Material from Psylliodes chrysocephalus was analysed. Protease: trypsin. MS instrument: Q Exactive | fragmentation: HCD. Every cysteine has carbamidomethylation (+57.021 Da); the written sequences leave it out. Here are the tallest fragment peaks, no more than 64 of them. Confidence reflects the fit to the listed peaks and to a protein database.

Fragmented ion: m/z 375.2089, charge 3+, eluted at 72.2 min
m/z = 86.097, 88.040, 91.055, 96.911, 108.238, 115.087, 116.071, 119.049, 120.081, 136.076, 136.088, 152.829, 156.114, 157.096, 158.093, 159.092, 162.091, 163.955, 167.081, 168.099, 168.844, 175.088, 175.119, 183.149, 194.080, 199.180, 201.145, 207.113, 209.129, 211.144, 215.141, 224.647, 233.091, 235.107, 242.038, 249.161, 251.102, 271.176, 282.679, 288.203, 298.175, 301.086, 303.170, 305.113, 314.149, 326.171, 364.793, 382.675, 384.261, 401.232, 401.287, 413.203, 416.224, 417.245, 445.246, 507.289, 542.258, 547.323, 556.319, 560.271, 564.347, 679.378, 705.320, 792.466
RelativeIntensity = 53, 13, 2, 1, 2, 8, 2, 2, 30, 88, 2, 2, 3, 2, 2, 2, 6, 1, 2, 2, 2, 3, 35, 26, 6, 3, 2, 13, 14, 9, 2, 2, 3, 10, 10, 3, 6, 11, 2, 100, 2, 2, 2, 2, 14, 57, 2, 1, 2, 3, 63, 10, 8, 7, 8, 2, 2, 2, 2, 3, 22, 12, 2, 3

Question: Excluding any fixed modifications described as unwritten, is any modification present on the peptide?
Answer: No modification to report.

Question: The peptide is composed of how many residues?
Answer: It has 9 residues.

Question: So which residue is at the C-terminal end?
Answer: Arginine (R)

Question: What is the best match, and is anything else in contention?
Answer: FSPIDYLLR (very strong, 99%)

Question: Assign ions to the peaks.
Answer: y1 = 175.119 | y2 = 288.203 | y3 = 401.287 | y3 2+ = 201.145 | y4 = 564.347 | y4 2+ = 282.679 | y5 = 679.378 | y6 = 792.466 | b2 = 235.107 | b4 = 445.246 | b5 = 560.271 | y1-NH3 = 158.093 | y2-NH3 = 271.176 | y3-NH3 = 384.261 | y4-NH3 = 547.323 | b3-H2O = 314.149 | b5-H2O = 542.258 | b6-H2O = 705.320 | a2 = 207.113 | internal PI-CO = 183.149 | internal PI = 211.144 | internal SPI = 298.175 | internal PID = 326.171 | internal SPID = 413.203 | imm(L/I) = 86.097 | imm(D) = 88.040 | imm(F) = 120.081 | imm(Y) = 136.076

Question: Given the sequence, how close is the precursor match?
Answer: Theory gives m/z 375.2097; the error is then -2.2 ppm.

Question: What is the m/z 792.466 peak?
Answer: The peak at m/z 792.466 belongs to y6, i.e. the last 6 residues (IDYLLR), charge 1+.

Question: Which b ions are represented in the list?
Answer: b2, b4 and b5.

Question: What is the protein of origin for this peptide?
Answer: Apolipophorin (PSYICH_LOCUS3168, A0A9P0CET2), residues 2769 to 2777.